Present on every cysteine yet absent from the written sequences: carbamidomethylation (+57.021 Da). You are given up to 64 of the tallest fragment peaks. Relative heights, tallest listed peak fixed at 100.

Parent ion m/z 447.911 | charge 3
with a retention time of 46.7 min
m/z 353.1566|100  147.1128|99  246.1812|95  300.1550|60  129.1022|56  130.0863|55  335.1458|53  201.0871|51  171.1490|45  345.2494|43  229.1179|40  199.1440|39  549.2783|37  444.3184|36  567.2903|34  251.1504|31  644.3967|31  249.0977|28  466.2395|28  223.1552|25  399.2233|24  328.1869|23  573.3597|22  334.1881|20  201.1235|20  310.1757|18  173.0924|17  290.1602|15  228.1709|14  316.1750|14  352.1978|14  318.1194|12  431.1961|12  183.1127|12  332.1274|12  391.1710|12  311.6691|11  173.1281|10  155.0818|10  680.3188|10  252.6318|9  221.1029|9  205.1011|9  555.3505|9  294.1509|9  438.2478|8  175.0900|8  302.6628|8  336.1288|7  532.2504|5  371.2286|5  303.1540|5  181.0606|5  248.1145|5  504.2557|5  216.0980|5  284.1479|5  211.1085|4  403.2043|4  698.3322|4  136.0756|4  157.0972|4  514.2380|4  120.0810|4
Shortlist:
1. SQHITMAEVVVK: 0.99
Modifications: none | Share of listed intensity explained: 85% | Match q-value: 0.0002 | From protein: methylaspartate ammonia-lyase (TDE_2235, Q73KI3) | Location: 145-156 | Measured neutral mass: 1340.711 Da | Residues the ladder does not order: S1-Q2
Assignments: y1 (147.11), y2 (246.18), y3 (345.25), y3^2 (173.13), y4 (444.32), y5 (573.36), y6 (644.40), b2 (216.10), b3 (353.16), b4 (466.24), b5 (567.29), b5^2 (284.15), b6 (698.33), y1-18 (129.10), y1-17 (130.09), y2-18 (228.17), y5-18 (555.35), b3-18 (335.15), b3-17 (336.13), b5-18 (549.28), b6-18 (680.32), a4 (438.25), internal-VV-28 (171.15), internal-AE-28 (173.09), internal-VV (199.14), internal-AE (201.09), internal-EV-28 (201.12), internal-EV-18 (211.11), internal-HI-28 (223.16), internal-EV (229.12), internal-HI (251.15), internal-AEV (300.16), internal-EVV-18 (310.18), internal-EVV (328.19), internal-MAE (332.13), internal-HIT-18 (334.19), internal-HIT (352.20), internal-AEVV (399.22), internal-MAEV (431.20)

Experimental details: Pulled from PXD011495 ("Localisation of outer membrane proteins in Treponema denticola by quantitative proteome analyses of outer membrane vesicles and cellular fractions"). organism=Treponema denticola ATCC 35405. Sample conditions: strain: ATCC 35405. The protease here was trypsin. Measurements were performed with Q Exactive as the instrument.